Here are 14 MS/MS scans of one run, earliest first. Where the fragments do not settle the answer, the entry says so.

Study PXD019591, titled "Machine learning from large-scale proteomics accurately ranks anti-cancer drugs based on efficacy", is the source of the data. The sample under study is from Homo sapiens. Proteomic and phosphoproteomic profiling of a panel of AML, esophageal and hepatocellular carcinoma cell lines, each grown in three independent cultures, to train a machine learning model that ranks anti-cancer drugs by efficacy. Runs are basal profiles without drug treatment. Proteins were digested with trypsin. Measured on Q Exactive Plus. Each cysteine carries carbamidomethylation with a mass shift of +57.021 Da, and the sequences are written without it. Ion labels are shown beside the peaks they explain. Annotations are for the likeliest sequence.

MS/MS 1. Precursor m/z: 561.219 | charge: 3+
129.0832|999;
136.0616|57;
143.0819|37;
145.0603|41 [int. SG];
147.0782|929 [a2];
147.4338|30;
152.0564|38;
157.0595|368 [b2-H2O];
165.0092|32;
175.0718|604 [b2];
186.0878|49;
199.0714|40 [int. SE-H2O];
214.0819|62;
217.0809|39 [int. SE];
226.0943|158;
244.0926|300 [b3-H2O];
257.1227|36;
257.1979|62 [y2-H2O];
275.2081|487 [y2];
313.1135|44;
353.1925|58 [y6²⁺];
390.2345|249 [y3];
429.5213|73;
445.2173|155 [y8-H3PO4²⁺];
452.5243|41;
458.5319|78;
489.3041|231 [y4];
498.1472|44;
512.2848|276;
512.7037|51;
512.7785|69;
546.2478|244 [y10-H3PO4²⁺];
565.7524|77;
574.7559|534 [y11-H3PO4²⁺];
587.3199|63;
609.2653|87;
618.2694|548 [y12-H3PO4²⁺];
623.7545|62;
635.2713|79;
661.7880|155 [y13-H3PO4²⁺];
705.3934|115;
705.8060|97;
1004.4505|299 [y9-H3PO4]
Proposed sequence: SSSSSGSDS[Phospho]DSEVDKK, strong
Modifications: phosphorylation on S9
Formula: C60H101N18O36P
Cleavages seen: 5 of 15
Taxon: Homo sapiens

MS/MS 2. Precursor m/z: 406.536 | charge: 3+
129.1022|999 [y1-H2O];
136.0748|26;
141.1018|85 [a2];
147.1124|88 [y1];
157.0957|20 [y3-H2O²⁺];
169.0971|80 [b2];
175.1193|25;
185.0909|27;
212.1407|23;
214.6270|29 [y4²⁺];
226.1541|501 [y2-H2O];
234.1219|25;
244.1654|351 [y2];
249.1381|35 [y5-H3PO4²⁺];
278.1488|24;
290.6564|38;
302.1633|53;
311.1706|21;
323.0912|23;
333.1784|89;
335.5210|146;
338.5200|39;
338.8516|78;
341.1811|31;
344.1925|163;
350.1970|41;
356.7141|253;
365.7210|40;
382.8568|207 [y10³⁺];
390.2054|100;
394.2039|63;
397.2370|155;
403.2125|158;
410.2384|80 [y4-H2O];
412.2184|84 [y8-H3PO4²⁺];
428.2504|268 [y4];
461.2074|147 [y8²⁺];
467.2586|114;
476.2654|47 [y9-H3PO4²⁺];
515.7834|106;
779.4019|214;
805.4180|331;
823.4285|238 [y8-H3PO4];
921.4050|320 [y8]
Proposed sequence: APKPQTS[Phospho]PSPK, strong / APKPQT[Phospho]SPSPK, very weak
The fragments leave the site open.
Modifications: phosphorylation on S7
Formula: C50H85N14O19P
Cleavages seen: 6 of 10
Taxon: Homo sapiens

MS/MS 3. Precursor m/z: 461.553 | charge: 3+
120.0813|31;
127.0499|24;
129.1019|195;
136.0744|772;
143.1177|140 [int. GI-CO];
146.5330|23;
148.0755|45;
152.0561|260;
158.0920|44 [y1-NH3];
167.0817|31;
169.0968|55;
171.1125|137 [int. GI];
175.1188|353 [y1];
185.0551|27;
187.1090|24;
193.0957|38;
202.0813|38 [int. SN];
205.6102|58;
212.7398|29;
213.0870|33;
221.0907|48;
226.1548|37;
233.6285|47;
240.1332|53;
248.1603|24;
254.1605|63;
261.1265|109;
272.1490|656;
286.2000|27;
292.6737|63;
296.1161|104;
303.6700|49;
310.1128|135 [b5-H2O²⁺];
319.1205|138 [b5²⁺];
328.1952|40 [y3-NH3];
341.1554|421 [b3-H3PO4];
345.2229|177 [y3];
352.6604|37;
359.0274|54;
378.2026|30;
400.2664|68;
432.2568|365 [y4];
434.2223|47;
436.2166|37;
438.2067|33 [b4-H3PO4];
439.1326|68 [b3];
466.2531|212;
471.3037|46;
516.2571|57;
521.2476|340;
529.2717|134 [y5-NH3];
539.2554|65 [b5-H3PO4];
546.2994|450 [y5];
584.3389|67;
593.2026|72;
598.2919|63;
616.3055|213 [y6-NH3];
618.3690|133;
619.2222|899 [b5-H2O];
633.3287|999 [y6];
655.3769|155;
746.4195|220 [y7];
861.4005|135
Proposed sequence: RDS[Phospho]PTLSNSGIR, very strong
Modifications: phosphorylation on S3
Formula: C52H92N19O23P
Cleavages seen: 7 of 11
Taxon: Homo sapiens

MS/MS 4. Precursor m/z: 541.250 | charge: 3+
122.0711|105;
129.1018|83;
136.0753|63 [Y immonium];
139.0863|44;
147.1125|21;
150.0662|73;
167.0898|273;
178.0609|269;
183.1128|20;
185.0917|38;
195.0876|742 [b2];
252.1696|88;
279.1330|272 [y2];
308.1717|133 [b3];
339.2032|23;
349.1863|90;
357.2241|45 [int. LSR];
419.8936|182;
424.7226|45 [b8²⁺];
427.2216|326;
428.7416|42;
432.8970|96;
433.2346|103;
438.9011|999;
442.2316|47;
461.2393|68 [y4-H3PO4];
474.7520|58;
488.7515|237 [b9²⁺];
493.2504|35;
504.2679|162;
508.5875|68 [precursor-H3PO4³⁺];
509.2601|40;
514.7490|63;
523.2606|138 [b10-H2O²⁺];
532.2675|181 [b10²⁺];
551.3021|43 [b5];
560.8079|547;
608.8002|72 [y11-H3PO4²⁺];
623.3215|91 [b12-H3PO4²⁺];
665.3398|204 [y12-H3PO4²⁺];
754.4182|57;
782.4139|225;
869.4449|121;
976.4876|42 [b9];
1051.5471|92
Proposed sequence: GHLSRPEAQSLS[Phospho]PY, strong
Modifications: phosphorylation on S12
Formula: C67H105N20O25P
Cleavages seen: 7 of 13
Taxon: Homo sapiens

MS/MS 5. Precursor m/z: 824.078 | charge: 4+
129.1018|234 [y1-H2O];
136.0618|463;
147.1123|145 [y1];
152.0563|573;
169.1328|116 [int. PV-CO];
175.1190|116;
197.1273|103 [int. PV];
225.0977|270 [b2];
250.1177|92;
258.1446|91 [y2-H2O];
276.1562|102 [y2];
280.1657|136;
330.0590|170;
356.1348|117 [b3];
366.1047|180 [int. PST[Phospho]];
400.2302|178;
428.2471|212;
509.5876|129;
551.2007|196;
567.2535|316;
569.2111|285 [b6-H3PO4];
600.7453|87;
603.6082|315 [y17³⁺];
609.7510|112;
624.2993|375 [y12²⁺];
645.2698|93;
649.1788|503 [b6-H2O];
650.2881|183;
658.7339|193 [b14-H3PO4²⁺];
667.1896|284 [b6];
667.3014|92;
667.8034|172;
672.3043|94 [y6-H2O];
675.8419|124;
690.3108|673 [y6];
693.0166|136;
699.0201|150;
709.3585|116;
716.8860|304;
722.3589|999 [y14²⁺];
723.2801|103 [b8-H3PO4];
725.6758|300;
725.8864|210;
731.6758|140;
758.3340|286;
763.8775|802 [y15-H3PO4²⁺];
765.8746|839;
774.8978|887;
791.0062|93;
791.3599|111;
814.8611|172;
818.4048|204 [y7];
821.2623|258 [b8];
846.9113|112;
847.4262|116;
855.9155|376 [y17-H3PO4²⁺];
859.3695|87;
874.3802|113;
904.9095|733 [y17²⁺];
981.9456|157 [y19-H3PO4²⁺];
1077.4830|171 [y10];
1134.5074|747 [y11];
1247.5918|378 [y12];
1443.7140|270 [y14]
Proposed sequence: SHMSGS[Phospho]PGPGGSNT[Phospho]APST[Phospho]PVIGGSDKPGMEEK, very weak / SHMS[Phospho]GSPGPGGSNT[Phospho]APST[Phospho]PVIGGSDKPGMEEK, very weak / SHMSGS[Phospho]PGPGGS[Phospho]NTAPST[Phospho]PVIGGSDKPGMEEK, very weak / SHMS[Phospho]GSPGPGGS[Phospho]NTAPST[Phospho]PVIGGSDKPGMEEK, very weak
The fragments leave the site open.
Taxon: Homo sapiens

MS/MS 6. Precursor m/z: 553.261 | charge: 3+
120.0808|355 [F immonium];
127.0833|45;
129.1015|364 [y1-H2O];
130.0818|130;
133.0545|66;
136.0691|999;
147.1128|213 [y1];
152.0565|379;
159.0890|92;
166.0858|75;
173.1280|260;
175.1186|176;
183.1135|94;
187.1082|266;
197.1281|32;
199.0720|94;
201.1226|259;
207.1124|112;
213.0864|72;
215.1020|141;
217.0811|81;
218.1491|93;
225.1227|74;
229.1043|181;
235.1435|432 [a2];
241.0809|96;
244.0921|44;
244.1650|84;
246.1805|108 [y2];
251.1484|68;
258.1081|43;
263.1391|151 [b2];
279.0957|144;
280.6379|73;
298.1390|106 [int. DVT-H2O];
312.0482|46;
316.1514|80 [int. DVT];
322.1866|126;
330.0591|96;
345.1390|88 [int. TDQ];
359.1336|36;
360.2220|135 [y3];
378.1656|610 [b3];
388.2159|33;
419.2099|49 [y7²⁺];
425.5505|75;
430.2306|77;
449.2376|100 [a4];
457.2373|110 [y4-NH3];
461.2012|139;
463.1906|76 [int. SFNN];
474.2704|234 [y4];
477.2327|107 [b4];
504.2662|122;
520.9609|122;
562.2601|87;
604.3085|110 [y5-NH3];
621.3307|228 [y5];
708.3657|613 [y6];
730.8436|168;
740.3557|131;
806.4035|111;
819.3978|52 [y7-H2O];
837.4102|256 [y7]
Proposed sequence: VYDVTDQESFNNVK, very strong
Modifications: none
Formula: C72H108N18O27
Cleavages seen: 10 of 13
Taxon: Homo sapiens

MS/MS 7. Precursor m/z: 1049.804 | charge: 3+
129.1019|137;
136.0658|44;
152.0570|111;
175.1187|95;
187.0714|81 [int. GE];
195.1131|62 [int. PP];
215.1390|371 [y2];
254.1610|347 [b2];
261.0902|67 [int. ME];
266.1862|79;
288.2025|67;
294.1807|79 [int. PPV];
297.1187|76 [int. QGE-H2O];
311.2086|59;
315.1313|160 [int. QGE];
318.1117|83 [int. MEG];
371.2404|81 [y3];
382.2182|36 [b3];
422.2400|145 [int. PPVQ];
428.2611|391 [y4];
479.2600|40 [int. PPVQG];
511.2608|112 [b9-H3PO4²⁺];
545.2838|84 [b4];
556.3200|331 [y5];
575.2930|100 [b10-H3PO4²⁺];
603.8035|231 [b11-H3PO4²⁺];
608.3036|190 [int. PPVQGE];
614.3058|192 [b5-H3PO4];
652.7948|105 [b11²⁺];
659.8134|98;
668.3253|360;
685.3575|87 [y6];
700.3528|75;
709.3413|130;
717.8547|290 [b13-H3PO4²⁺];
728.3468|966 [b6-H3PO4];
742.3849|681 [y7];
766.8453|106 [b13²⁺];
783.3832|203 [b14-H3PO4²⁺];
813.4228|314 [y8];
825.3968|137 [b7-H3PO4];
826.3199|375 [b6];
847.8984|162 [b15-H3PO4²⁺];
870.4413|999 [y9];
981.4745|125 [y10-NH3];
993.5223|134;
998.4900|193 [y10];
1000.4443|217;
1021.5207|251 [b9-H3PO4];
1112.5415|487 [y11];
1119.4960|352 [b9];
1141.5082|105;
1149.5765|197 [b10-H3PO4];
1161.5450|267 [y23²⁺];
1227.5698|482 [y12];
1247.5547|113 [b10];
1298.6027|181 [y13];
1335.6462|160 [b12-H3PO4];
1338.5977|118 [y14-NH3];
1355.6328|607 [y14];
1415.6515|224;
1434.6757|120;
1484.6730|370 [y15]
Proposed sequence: RPQYS[Phospho]NPPVQGEVMEGADNQGAGEQGRPV, very strong
Modifications: phosphorylation on S5
Formula: C127H200N41O49PS
Cleavages seen: 22 of 28
Taxon: Homo sapiens

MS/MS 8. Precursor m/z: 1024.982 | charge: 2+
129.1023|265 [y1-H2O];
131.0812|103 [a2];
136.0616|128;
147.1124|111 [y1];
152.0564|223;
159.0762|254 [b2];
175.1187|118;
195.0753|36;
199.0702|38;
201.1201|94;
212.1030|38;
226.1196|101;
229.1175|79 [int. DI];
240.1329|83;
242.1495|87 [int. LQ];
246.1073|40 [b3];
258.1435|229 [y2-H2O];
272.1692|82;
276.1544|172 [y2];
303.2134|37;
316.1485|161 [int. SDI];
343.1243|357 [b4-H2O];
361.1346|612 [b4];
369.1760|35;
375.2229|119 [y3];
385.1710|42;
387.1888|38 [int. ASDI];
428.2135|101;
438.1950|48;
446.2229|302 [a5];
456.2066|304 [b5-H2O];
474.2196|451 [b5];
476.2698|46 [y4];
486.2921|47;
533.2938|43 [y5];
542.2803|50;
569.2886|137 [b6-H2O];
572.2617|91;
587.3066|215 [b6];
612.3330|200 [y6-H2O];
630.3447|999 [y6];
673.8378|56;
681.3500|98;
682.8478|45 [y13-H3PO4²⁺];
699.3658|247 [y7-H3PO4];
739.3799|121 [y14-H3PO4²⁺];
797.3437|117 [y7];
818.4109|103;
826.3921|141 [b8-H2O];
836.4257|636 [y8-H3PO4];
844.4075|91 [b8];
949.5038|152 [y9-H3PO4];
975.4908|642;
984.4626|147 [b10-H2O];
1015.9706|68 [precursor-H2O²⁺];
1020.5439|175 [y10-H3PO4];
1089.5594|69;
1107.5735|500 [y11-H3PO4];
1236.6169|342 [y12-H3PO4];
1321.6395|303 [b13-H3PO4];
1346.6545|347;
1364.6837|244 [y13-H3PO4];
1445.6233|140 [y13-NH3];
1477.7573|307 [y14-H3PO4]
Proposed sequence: SASDILQESAIHS[Phospho]PGTVEK, very strong
Modifications: phosphorylation on S13
Formula: C83H138N23O35P
Cleavages seen: 13 of 18
Taxon: Homo sapiens

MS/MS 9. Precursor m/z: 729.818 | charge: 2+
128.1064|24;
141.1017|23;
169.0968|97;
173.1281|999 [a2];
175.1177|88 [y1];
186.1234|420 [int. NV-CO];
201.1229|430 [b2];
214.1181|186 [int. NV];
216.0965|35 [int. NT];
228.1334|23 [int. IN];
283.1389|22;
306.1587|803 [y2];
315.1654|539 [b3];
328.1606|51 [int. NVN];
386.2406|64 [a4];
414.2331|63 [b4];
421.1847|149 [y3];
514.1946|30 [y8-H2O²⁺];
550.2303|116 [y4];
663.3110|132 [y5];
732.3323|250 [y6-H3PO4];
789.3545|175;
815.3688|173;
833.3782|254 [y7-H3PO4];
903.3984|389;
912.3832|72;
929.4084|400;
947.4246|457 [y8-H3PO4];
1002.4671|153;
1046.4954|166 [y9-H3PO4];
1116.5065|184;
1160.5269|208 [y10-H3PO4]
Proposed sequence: SINVNTS[Phospho]LEDMR, strong
Modifications: phosphorylation on S7
Formula: C55H96N17O25PS
Cleavages seen: 8 of 11
Taxon: Homo sapiens

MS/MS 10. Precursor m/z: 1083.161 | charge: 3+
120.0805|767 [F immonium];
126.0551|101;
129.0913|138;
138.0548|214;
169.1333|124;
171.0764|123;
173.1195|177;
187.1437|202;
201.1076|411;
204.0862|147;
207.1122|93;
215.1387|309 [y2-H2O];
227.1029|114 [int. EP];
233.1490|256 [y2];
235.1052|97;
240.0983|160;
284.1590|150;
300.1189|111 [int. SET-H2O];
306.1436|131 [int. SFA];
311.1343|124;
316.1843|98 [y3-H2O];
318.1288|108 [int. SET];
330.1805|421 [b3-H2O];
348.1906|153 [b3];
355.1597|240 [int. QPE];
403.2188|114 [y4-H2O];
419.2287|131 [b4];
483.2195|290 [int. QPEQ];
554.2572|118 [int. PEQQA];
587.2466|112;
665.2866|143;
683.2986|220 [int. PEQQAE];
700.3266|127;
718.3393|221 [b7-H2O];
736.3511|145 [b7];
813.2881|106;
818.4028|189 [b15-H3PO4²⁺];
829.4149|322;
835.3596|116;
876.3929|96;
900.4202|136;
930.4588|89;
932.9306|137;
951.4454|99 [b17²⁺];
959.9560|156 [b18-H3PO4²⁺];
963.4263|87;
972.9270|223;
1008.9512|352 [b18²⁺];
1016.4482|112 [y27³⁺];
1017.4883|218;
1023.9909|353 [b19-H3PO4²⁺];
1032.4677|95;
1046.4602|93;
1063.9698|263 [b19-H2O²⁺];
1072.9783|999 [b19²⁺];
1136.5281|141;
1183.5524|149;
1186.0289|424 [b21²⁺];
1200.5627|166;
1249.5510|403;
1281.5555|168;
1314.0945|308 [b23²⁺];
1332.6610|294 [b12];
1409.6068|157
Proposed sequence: LSFASETPLEKEPHS[Phospho]PADQPEQQAESTLT, strong
Modifications: phosphorylation on S15
Formula: C136H212N35O55P
Cleavages seen: 11 of 28
Taxon: Homo sapiens

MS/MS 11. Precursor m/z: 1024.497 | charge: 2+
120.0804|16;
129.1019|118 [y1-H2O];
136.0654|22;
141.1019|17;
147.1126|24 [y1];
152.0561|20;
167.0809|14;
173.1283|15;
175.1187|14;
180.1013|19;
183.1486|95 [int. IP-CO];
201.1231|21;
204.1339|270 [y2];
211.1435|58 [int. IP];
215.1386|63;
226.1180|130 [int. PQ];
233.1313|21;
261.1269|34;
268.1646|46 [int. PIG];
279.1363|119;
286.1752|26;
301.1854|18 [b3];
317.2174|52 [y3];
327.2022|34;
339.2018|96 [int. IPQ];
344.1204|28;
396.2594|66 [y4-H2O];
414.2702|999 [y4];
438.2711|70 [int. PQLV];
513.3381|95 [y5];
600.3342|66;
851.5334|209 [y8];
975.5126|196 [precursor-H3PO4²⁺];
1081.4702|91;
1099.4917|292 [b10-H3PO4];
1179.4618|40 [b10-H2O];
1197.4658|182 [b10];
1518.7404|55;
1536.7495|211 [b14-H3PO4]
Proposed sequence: KATNES[Phospho]EDEIPQLVPIGK, strong
Modifications: phosphorylation on S6
Formula: C85H143N22O34P
Cleavages seen: 7 of 17
Taxon: Homo sapiens

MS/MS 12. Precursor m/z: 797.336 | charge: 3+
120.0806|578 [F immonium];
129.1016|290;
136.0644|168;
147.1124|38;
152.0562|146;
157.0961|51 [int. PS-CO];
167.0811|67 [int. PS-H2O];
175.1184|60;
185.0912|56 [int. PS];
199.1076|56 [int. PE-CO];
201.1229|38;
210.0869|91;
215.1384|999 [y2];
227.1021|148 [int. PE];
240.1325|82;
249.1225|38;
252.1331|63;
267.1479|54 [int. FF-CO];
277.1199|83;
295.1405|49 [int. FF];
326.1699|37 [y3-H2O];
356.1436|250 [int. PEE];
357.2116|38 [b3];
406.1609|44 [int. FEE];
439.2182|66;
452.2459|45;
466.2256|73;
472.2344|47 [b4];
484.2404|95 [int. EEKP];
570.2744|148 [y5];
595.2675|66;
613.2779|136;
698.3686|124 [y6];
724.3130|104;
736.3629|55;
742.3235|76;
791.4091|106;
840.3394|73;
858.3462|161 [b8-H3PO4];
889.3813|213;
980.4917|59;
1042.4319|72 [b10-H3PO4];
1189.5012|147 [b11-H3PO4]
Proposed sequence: KLDDDSDS[Phospho]PSFFEEKPEEPV, moderate / KLDDDS[Phospho]DSPSFFEEKPEEPV, very weak / KLDDDSDSPS[Phospho]FFEEKPEEPV, very weak
The fragments leave the site open.
Taxon: Homo sapiens

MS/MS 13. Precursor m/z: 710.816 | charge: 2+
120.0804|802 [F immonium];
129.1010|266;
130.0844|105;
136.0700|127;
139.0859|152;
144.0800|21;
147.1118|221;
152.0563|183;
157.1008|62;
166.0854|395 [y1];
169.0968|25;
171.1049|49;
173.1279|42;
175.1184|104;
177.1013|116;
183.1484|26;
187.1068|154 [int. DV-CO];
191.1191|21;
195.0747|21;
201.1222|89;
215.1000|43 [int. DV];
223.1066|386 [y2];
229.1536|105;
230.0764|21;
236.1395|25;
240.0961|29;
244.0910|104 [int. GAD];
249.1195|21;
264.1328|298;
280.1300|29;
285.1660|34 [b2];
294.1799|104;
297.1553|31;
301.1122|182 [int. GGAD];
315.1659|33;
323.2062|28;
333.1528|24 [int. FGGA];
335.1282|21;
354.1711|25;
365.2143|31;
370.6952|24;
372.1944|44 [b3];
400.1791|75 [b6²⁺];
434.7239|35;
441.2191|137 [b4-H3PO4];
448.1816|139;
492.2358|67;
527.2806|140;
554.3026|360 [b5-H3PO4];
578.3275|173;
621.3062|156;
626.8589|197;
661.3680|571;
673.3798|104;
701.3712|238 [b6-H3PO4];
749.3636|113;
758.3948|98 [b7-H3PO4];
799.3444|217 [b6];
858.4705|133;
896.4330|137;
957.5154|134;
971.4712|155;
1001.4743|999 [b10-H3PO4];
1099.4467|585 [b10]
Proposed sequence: RQSS[Phospho]IFGGADVGF, strong / RQS[Phospho]SIFGGADVGF, very weak
The fragments leave the site open.
Modifications: phosphorylation on S4
Formula: C59H90N17O22P
Cleavages seen: 6 of 12
Taxon: Homo sapiens

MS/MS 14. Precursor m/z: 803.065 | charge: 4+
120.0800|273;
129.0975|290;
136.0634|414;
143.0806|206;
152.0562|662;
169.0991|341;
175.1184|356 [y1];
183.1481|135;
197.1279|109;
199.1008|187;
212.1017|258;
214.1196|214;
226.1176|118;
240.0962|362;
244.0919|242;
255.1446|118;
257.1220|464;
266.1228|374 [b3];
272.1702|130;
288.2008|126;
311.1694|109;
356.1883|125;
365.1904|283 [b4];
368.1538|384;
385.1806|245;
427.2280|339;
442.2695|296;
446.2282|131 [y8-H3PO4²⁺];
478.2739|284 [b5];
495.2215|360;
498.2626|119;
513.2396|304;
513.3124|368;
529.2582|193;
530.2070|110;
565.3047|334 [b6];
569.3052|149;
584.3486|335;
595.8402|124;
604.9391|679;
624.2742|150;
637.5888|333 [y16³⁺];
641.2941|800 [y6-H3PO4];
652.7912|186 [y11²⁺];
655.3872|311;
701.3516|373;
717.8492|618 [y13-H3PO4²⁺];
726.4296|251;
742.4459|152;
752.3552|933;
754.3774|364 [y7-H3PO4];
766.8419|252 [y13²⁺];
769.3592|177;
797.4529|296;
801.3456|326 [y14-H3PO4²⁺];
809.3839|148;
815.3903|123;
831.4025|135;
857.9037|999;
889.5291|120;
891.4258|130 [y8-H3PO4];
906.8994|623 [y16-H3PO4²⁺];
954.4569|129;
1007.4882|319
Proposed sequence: AGHVLSSS[Phospho]AGNS[Phospho]APNS[Phospho]PMAMLHIGS[Phospho]NPER, very weak / AGHVLSS[Phospho]SAGNS[Phospho]APNS[Phospho]PMAMLHIGS[Phospho]NPER, very weak / AGHVLSS[Phospho]S[Phospho]AGNSAPNS[Phospho]PMAMLHIGS[Phospho]NPER, very weak
The fragments leave the site open.